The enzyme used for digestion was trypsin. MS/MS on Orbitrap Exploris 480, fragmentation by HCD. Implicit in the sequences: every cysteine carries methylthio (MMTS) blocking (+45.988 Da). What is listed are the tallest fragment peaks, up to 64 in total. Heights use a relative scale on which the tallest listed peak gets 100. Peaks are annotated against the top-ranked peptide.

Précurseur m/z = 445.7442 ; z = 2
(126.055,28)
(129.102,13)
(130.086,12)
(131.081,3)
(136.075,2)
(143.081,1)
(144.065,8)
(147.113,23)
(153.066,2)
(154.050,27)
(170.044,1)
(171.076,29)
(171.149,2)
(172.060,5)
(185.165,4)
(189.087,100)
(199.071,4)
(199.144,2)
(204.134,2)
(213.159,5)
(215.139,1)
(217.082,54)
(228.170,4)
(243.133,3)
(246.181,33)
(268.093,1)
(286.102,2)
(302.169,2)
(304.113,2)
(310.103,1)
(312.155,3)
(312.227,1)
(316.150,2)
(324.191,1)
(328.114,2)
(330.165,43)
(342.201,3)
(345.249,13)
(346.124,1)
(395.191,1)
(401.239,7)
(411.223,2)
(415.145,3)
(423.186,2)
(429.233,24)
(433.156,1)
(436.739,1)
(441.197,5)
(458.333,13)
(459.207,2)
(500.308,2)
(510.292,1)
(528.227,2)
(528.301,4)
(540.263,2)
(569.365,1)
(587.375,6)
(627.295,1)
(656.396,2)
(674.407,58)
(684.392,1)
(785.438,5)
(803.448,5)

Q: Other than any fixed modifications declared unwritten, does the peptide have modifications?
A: Modifications to report: none.

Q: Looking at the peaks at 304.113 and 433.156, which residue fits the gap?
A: The gap amounts to 129.043; the matching residue is glutamate (E) at residue mass 129.043.

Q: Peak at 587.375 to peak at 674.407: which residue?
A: Taking the difference yields 87.032, in agreement with serine (S), residue mass 87.032.

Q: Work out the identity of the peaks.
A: y1 +K 147.113; y2 +V 246.181; y3 +V 345.249; y4 +L 458.333; y5 +E 587.375; y6 +S 674.407; y7 +E 803.448; b2 +SE 217.082; b3 +S 304.113; b4 +E 433.156; y1-H2O 129.102; y1-NH3 130.086; y2-H2O 228.170; y5-H2O 569.365; y6-H2O 656.396; y7-H2O 785.438; b2-H2O 199.071; b3-H2O 286.102; b4-H2O 415.145; b5-H2O 528.227; b6-H2O 627.295; a2 189.087; p-H2O++ 436.739; internal VV-CO 171.149; internal LV-CO 185.165; internal VV 199.144; internal LV 213.159; internal EL-CO 215.139; internal EL 243.133; internal SEL-H2O 312.155; internal LVV 312.227; internal ELV-H2O 324.191; internal ESE-H2O 328.114; internal SEL 330.165; internal ELV 342.201; internal ESE 346.124; internal SELV 429.233; internal ESEL 459.207

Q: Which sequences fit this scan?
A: SESELVVK
Assignment confidence: 0.99
Also possible: none found